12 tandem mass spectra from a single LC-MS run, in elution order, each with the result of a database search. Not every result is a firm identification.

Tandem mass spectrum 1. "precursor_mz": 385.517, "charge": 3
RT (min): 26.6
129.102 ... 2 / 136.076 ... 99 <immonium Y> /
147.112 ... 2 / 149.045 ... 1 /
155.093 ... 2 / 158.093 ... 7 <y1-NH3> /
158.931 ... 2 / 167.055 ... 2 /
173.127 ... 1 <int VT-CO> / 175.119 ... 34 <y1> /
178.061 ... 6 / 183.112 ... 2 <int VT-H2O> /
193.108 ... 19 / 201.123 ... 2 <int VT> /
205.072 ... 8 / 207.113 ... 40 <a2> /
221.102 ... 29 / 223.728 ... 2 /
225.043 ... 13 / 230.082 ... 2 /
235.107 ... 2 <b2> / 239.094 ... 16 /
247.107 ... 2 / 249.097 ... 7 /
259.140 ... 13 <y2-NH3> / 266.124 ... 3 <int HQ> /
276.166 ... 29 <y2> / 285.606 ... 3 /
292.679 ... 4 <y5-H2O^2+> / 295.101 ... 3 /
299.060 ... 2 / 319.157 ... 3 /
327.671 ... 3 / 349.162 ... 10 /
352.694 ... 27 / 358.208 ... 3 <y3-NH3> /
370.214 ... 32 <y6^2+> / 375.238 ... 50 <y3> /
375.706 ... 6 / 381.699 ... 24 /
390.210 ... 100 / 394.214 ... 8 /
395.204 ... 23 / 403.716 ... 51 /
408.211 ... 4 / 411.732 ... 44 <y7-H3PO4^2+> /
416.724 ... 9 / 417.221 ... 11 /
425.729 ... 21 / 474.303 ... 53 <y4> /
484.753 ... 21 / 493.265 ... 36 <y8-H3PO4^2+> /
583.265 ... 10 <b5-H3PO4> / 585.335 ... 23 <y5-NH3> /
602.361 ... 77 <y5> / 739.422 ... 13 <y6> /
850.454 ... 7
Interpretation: AYT(ph)HQVVTR [confident, 99%]
Explained intensity: 56%
Organism: Homo sapiens
Neutral mass: 1153.529 Da
Stretches of unproven order: A1-Y2

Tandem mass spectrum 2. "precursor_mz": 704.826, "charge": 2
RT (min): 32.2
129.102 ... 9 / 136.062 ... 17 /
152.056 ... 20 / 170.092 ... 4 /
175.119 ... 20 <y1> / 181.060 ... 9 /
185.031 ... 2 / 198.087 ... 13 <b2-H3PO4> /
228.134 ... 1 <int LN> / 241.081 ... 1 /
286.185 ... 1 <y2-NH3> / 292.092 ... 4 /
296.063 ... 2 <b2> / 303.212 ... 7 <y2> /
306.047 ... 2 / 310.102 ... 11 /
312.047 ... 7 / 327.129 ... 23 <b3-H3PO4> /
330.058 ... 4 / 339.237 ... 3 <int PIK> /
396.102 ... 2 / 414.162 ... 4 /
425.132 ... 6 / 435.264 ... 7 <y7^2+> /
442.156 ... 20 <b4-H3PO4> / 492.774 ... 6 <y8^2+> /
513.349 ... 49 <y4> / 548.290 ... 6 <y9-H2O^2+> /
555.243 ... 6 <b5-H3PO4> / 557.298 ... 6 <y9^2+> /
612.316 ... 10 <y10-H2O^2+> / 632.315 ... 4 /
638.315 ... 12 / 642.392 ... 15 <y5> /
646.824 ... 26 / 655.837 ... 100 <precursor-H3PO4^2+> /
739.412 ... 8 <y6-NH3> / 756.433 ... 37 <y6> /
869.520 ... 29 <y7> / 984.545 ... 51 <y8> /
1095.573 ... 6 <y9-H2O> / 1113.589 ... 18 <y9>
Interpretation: S(ph)QEDLNEPIKR [confident, 99%]
Explained intensity: 76%
Organism: Homo sapiens
Neutral mass: 1407.637 Da
Stretches of unproven order: S1-Q2, P8-I9

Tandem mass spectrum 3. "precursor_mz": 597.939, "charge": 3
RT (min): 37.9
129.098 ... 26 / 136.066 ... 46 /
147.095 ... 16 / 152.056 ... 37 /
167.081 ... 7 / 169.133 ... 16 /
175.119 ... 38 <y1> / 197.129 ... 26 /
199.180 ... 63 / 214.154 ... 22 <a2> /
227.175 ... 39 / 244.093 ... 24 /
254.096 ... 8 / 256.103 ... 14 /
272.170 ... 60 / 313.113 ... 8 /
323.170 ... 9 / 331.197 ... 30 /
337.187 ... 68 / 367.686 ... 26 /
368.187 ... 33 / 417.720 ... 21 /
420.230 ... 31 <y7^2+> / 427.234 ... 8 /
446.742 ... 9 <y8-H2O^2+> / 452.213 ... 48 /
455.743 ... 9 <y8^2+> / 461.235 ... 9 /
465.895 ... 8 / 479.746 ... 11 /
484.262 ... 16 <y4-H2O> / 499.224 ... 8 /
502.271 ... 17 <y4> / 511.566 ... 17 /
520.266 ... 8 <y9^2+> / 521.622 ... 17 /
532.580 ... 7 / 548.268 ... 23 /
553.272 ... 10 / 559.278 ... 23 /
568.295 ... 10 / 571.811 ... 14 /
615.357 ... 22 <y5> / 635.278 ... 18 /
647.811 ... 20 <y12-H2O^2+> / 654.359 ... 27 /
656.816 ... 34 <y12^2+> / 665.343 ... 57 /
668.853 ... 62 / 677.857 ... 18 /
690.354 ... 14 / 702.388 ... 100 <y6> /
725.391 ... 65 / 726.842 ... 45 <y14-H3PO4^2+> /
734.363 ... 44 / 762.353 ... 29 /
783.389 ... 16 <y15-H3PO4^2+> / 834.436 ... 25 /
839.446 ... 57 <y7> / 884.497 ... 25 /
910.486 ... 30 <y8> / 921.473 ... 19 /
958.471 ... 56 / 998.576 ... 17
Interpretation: QLS(ph)ADSAEAHSLNVNR [possible, 55%] / QLSADS(ph)AEAHSLNVNR [possible, 45%]
Organism: Homo sapiens
Neutral mass: 1790.795 Da

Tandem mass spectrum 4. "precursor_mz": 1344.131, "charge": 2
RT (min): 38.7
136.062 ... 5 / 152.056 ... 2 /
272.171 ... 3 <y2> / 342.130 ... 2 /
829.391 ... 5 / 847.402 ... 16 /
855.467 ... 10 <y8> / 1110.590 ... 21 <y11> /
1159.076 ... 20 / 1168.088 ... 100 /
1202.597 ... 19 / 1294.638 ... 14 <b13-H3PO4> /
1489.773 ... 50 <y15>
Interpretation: S(ph)PSPPTQHTGQPPGQPSAPSQLSAPR [unlikely, 35%] / SPS(ph)PPTQHTGQPPGQPSAPSQLSAPR [unlikely, 15%] / something else [possible, 50%]
Neutral mass: 2686.247 Da

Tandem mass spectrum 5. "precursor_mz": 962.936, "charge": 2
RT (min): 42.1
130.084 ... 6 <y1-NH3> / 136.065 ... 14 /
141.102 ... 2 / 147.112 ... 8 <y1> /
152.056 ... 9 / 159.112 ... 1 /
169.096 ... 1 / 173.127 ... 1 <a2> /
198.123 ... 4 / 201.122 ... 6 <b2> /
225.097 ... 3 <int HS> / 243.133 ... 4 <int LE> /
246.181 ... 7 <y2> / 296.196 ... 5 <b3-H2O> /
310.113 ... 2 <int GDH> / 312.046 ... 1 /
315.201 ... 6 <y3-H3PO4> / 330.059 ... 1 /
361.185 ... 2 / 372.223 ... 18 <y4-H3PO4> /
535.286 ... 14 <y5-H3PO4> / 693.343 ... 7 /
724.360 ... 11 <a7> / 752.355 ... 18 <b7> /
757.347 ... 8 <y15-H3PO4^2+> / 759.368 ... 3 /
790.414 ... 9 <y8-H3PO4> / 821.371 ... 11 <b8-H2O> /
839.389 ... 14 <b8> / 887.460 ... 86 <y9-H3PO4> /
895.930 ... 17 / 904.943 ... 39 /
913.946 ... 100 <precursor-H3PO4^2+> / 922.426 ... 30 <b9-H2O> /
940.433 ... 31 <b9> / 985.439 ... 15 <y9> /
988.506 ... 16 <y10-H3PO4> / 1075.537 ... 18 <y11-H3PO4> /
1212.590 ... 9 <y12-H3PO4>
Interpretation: LSLEGDHSTPPSAYGS(ph)VK [confident, 99%]
Explained intensity: 82%
Neutral mass: 1923.857 Da
Stretches of unproven order: L1-S2, L3-H7, P10-S16

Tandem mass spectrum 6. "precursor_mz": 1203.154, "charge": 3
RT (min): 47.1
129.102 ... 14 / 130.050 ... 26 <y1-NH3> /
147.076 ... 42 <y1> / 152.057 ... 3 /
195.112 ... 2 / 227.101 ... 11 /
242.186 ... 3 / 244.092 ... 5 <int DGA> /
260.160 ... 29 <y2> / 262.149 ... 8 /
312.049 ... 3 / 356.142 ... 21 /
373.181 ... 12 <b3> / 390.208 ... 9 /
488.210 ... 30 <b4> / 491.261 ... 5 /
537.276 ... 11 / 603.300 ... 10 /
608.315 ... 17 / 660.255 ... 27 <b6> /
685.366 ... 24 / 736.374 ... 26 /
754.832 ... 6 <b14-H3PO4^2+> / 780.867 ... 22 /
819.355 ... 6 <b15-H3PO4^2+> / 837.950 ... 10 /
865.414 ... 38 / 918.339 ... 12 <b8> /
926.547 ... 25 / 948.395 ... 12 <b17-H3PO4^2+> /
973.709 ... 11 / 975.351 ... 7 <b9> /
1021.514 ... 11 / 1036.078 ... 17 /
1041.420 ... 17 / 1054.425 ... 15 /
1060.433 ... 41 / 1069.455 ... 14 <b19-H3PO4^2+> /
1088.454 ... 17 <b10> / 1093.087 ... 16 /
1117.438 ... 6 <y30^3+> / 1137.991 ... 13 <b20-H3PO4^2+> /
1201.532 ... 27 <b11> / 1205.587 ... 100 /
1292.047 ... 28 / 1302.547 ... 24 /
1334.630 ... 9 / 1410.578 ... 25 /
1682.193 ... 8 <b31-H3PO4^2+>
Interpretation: TRDDGDEEGLLTHS(ph)EEELEHSQDTDADDGALQ [likely, 70%] / TRDDGDEEGLLT(ph)HSEEELEHSQDTDADDGALQ [unlikely, 20%]
Organism: Homo sapiens
Neutral mass: 3606.440 Da

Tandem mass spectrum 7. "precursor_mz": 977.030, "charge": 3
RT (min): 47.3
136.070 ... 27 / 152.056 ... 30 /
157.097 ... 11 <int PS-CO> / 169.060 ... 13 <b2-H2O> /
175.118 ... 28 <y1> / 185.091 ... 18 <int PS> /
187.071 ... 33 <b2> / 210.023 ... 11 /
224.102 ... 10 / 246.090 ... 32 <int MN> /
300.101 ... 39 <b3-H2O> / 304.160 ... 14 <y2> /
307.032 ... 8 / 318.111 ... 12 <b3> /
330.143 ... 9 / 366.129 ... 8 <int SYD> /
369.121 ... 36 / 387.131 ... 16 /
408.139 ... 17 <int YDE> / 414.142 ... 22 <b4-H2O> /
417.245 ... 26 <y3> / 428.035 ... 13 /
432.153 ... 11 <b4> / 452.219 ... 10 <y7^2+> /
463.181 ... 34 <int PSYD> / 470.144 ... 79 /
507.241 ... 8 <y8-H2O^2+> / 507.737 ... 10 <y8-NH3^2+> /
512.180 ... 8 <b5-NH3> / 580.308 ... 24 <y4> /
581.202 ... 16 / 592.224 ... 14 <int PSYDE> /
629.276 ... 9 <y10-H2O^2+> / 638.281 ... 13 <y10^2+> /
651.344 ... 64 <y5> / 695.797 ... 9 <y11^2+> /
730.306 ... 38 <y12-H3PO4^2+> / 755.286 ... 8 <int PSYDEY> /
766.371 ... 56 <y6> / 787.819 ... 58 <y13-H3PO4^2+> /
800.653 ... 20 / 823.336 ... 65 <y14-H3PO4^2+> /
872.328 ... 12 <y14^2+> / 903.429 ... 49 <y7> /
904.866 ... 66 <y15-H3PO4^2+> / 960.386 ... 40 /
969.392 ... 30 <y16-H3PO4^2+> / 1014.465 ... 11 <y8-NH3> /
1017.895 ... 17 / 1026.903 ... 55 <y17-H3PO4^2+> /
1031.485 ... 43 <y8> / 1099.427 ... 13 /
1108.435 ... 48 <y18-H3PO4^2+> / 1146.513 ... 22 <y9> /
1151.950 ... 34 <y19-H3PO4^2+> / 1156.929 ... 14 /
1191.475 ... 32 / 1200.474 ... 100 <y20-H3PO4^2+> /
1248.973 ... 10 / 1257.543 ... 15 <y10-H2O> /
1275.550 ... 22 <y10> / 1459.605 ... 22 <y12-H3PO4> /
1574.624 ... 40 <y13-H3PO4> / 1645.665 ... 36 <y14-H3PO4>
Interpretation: EGMNPSYDEYADS(ph)DEDQHDAYLER [confident, 99%]
Explained intensity: 77%
Organism: Homo sapiens
Neutral mass: 2928.068 Da
Stretches of unproven order: E1-G2, P5-Y10, A11-S13

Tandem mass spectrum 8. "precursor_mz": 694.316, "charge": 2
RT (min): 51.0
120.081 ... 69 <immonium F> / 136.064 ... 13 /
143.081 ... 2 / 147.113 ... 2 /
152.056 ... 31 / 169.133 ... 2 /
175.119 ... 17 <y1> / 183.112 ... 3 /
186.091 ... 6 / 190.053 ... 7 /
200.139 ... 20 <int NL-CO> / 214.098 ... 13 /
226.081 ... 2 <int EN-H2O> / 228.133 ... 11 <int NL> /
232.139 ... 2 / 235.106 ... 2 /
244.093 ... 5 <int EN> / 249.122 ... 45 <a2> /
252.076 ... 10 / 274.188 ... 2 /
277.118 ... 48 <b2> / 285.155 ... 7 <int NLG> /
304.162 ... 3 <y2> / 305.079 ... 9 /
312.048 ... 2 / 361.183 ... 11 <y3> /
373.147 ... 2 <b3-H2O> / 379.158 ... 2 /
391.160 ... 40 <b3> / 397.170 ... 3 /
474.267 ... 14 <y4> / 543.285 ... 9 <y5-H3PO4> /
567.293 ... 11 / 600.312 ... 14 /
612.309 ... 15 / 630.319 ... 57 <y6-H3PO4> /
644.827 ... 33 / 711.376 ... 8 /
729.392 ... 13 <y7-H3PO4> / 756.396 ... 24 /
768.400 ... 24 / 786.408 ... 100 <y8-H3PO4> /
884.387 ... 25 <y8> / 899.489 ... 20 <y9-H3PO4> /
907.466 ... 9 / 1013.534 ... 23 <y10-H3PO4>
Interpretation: FENLGVSS(ph)LGER [probable, 90%] / FENLGVS(ph)SLGER [unlikely, 10%]
Explained intensity: 68%
Organism: Homo sapiens
Neutral mass: 1386.617 Da
Stretches of unproven order: F1-E2, G5-S8

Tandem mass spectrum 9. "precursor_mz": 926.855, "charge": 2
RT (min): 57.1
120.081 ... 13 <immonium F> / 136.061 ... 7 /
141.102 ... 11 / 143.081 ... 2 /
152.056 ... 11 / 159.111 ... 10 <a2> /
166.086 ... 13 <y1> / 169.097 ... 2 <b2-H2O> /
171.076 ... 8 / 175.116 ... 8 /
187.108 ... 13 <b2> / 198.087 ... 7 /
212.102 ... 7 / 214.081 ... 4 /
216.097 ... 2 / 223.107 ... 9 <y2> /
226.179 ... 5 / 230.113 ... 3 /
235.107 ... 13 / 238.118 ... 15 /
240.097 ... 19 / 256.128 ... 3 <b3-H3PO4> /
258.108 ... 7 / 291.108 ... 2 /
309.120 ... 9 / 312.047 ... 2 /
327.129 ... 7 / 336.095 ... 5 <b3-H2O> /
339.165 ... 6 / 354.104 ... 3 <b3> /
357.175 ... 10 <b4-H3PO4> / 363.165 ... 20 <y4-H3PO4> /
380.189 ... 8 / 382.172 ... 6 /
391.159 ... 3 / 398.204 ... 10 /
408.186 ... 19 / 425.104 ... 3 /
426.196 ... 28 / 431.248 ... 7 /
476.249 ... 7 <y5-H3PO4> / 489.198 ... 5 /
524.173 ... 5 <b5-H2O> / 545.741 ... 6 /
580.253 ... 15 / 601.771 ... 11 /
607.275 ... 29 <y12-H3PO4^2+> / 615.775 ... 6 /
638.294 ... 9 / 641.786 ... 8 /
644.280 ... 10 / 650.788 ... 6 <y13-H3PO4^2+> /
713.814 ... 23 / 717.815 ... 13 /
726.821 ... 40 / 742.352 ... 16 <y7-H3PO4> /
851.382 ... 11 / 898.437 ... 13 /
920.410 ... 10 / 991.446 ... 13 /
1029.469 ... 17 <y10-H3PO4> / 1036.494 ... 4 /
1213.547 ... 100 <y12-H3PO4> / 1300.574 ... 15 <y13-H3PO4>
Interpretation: VSS(ph)TSPSTGEHELS(ph)AGF [probable, 85%] / VS(ph)STSPSTGEHELS(ph)AGF [unlikely, 15%]
Explained intensity: 40%
Organism: Homo sapiens
Neutral mass: 1851.695 Da
Stretches of unproven order: V1-S2, T4-A15

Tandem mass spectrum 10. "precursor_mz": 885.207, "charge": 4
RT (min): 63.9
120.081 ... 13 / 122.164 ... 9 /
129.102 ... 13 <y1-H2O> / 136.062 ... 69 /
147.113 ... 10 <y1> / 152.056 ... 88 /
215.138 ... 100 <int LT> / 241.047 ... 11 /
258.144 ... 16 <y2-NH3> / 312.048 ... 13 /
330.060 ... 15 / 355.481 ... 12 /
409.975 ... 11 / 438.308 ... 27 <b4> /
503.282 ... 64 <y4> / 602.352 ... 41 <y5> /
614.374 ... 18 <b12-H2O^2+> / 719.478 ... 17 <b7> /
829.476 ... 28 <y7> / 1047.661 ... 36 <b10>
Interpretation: KPVLPALTINPTIAEGPS(ph)PTSEGASEANLVDLQK [unlikely, 30%] / KPVLPALTINPTIAEGPSPTSEGAS(ph)EANLVDLQK [unlikely, 15%] / KPVLPALTINPT(ph)IAEGPSPTSEGASEANLVDLQK [unlikely, 10%] / KPVLPALTINPTIAEGPSPTS(ph)EGASEANLVDLQK [unlikely, 5%] / something else [possible, 40%]
Neutral mass: 3536.799 Da

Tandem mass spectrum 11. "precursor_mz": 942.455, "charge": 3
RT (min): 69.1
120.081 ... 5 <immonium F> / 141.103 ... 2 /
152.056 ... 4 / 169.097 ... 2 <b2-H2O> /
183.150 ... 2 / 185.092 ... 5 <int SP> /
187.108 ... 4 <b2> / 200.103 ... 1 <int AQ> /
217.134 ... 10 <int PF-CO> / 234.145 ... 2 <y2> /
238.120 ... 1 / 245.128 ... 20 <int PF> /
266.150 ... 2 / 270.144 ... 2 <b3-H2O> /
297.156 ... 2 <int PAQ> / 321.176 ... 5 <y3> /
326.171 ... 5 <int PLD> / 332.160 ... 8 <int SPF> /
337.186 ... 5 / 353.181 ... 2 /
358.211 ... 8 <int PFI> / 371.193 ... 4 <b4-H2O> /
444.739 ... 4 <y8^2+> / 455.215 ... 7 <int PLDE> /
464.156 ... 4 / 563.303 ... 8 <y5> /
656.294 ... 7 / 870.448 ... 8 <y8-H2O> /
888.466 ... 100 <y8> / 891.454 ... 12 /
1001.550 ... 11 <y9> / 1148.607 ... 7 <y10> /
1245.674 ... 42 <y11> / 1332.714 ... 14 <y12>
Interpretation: VSTTTDS(ph)PVSPAQAASPFIPLDELSSK [possible, 40%] / VSTTTDSPVS(ph)PAQAASPFIPLDELSSK [unlikely, 35%] / VST(ph)TTDSPVSPAQAASPFIPLDELSSK [unlikely, 5%] / something else [unlikely, 20%]
Neutral mass: 2824.343 Da

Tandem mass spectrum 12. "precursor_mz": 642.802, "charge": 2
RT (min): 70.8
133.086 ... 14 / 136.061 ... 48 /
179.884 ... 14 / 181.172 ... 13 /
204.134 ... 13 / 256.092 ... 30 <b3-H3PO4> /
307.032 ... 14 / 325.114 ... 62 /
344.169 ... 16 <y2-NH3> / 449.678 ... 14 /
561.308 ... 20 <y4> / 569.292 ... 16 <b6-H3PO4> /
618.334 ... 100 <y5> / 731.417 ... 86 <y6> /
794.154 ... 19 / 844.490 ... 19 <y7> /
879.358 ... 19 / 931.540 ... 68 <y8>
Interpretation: S(ph)DASLLGSLWR [confident, 99%]
Explained intensity: 61%
Organism: Homo sapiens
Neutral mass: 1283.589 Da
Stretches of unproven order: S1-A3, S8-R11

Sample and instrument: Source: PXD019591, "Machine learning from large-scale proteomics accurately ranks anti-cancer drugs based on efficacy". Sample origin: Homo sapiens. Experimental condition: material: cancer cell line. Proteins were proteolysed with trypsin. Data were collected on Q Exactive Plus.